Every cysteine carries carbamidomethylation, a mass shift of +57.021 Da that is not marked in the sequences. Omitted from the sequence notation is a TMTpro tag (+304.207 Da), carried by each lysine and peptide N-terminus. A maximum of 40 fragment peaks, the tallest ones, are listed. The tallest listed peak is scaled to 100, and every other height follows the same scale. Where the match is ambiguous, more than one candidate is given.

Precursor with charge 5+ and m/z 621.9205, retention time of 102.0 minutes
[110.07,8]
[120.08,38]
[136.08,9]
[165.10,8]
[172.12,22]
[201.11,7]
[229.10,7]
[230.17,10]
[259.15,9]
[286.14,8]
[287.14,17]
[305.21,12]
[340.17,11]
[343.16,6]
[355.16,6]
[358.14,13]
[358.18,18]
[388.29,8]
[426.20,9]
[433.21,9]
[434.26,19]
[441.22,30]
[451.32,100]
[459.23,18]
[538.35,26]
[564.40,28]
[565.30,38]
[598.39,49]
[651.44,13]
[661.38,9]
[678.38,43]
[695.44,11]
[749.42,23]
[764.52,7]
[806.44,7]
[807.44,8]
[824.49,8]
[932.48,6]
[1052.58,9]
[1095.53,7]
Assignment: EMLAGCGAGTCQVIVTTPMEMLK
Certainty: 90%
Elemental formula: C119[13C]14H227N29[15N]4O40S5 | Theoretical neutral mass: 3104.5698 Da | Cleavages seen: 10 of 22 | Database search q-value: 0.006 | Source protein: Mitochondrial glutamate carrier 1 (Slc25a22, A0A0G2K5L2) | Residues: 106-128 | Species: Rattus norvegicus | Measured neutral mass: 3104.566 Da
Fragment assignments: 201.11 internal PM-CO, 229.10 internal PM, 305.21 whole tag, 358.14 internal PME, 434.26 b1, 451.32 y1, 564.40 y2, 565.30 b2, 678.38 b3, 695.44 y3, 749.42 b4, 806.44 b5, 824.49 y4, 1052.58 y6

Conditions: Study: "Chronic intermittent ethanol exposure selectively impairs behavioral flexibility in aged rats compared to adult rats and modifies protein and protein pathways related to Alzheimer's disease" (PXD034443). Sample species: Rattus norvegicus. For digestion, trypsin was used. Data acquired on Q Exactive HF.